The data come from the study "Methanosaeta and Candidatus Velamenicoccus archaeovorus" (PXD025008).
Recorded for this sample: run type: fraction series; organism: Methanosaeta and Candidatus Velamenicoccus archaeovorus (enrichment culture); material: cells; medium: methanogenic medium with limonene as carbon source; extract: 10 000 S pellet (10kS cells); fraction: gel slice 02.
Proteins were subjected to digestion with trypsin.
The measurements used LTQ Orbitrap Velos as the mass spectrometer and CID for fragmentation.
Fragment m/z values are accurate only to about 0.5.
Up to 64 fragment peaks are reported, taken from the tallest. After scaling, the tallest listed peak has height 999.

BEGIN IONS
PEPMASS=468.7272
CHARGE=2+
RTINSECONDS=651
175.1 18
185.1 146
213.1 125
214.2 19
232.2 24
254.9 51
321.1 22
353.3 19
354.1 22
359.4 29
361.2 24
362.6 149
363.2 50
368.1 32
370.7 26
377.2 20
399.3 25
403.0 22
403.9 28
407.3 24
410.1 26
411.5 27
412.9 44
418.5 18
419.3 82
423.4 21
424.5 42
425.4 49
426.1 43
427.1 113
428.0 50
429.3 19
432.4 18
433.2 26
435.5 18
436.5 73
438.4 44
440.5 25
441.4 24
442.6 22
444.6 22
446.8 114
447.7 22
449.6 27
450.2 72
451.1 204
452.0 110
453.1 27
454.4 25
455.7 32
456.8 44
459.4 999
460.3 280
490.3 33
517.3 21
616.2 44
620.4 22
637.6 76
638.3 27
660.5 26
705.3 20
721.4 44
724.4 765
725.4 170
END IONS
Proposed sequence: VISM(+15.99)EEGR
ID confidence: 99%
Molecular formula: C37H65N11O15S
Theoretical neutral mass: 935.4382 Da
Explained intensity: 53%
Bonds covered: 5 of 7
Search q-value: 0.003
Peak labels: 459.4 is precursor-H2O++; 724.4 is y6; 725.4 is y6 isotope; 362.6 is y6++; 185.1 is a2; 213.1 is b2; 419.3 is y7++ or a4; 490.3 is y4; 232.2 is y2; 361.2 is y3; 705.3 is b6; 429.3 is b4-H2O; 175.1 is y1